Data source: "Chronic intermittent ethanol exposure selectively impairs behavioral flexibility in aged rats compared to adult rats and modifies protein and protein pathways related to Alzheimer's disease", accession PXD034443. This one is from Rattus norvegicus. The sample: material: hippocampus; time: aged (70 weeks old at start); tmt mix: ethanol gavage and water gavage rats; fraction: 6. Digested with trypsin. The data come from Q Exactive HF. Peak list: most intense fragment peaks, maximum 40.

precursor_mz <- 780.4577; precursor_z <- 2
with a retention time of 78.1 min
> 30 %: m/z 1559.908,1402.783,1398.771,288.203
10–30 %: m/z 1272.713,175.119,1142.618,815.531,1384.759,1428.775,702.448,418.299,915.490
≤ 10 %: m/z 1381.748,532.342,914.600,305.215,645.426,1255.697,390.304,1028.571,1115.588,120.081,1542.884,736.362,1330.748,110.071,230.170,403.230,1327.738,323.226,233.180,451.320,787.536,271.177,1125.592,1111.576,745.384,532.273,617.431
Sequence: (tmtpro)-LNLGLVNEDIR
Certainty: 99%
PTMs: a TMTpro tag on the N-terminus; Formula: C62[13C]7H119N17[15N]2O21; Calculated monoisotopic mass: 1558.9003 Da; Mass error: +0.3 ppm; Backbone bonds with an ion: 10 of 10; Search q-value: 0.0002; From protein: SMCR8-C9orf72 complex subunit (Smcr8, D3ZJR6); Protein's organism: Rattus norvegicus; Neutral mass: 1558.901 Da; Order taken from the database: none
Ions assigned:
- 1559.91: p
- 288.20: y2
- 1272.71: b9
- 175.12: y1
- 1142.62: y10
- 815.53: b5
- 702.45: b4
- 418.30: b1
- 915.49: y8
- 532.34: b2
- 914.60: b6
- 305.22: tag ion
- 645.43: b3
- 1255.70: b9-NH3
- 390.30: a1
- 1028.57: y9
- 403.23: y3
- 787.54: a5
- 271.18: y2-NH3
- 1125.59: y10-NH3
- 745.38: y6
- 532.27: y4
- 617.43: a3